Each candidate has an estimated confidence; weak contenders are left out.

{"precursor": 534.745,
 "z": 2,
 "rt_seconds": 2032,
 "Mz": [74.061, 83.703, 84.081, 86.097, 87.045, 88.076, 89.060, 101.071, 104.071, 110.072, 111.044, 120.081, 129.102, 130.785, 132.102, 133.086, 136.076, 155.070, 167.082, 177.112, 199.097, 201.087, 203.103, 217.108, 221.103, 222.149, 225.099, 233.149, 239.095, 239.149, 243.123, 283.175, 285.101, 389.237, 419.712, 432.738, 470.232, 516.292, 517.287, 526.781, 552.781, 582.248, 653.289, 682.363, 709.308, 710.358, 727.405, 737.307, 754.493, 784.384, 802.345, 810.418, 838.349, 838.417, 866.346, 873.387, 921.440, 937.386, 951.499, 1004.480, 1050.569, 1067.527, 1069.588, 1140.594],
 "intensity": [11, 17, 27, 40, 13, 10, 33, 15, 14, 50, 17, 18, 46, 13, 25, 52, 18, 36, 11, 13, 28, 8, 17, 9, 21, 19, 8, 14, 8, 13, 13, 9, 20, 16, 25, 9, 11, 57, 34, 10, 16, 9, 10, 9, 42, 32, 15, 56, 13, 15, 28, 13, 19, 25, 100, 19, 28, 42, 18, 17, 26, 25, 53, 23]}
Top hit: M(+15.99)HIDSHEAL
Assignment confidence: secure
Mods: oxidation on M1
Calculated monoisotopic mass: 1067.4706 Da
Cleavages seen: 5 of 8
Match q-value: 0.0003
From protein: Huntingtin (HTT, P42858)
Protein positions: 1623-1631
Marked peaks: y1 132.102; y7 784.384; y8 921.440; b2 285.101; b6 737.307; b7 866.346; b8 937.386; y6-H2O 653.289; b2-CH4SO 221.103; b7-CH4SO 802.345; b8-CH4SO 873.387; a6 709.308; a7 838.349; immonium L/I 86.097; immonium H 110.072

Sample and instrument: Taxon: Homo sapiens. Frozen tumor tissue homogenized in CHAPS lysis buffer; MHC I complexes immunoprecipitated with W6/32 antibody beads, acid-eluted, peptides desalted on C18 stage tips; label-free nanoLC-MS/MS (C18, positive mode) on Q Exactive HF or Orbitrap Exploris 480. Note that the peptides were measured with no protease digestion.